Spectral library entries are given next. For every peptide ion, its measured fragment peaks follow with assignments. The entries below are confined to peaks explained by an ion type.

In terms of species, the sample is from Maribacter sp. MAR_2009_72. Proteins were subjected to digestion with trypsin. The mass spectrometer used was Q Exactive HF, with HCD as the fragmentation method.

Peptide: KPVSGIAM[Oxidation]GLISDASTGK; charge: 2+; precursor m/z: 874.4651
129.1023(35) y1-H2O
130.0863(16) y1-NH3
147.1126(16) y1
204.1342(31) y2
226.1545(10) b2
305.1830(26) y3
307.2139(26) b3-H2O
325.2245(29) b3
392.2149(19) y4
412.2547(10) b4
463.2513(30) y5
582.3613(28) b6
665.3101(35) y7
810.4236(18) y17++
810.9305(25) y17++ iso1
842.4641(100) parent-CH4SO++
865.4662(42) parent-H2O++
865.9554(37) parent-NH3++
948.5054(20) y10
1083.6196(14) b11
1095.5398(20) y11
1102.5787(15) y12-CH4SO
1166.5842(24) y12
1423.7166(19) y15
1619.8597(13) y17
Certainty: 99%

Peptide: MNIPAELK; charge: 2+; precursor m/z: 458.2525
70.0653(13) P immonium
84.0450(3) E-H2O immonium
84.0809(7) K-NH3 immonium
86.0967(32) L/I immonium
104.0530(88) M immonium
129.1019(12) y1-H2O
130.0864(4) y1-NH3
141.1010(4) int. PA-CO
147.1122(10) y1
169.0963(9) int. PA
218.0957(7) a2
229.0641(16) b2-NH3
242.1835(3) y2-H2O
246.0904(100) b2
260.1961(13) y2
279.1686(5) y5++
298.1394(31) int. PAE
359.1707(5) b3
371.2283(7) y3-H2O
389.2379(8) y3
411.2238(20) int. IPAE
460.2747(11) y4
557.3287(83) y5
670.4121(11) y6
784.4547(3) y7
Certainty: 99%

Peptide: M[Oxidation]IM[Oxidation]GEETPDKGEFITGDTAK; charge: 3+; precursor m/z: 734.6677
233.1314(100) a2
261.1252(27) b2
319.1971(18) y3
341.1821(15) int. PDK
344.1624(26) b3-CH4SO
408.1603(17) b3
491.2466(16) y5
592.2897(33) y6
689.8432(29) y13++
705.3718(26) y7
740.3655(26) y14++
804.8938(12) y15++
852.4453(32) y8
897.9173(62) y17++
939.4442(41) y18-CH4SO++
971.4435(85) y18++
981.4865(16) y9
1378.6670(29) y13
Certainty: 99%

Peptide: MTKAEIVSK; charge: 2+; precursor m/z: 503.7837
72.0810(13) V immonium
84.0810(36) K-NH3 immonium
86.0963(14) L/I immonium
104.0527(40) M immonium
129.1020(100) y1-H2O
130.0855(14) y1-NH3
147.1125(33) y1
205.0999(29) a2
216.1331(12) y2-H2O
233.0930(17) b2
234.1441(42) y2
333.2099(11) y3
379.2224(19) y7-NH3++
387.7390(31) y7++
413.2374(7) int. AEIV
414.2090(8) b4-H2O
438.2612(28) y8++
446.2931(10) y4
494.7786(10) parent-H2O++
495.2736(9) parent-NH3++
575.3386(12) y5
628.3579(8) y6-H2O
646.3755(56) y6
774.4714(32) y7
875.5077(11) y8
Certainty: 99%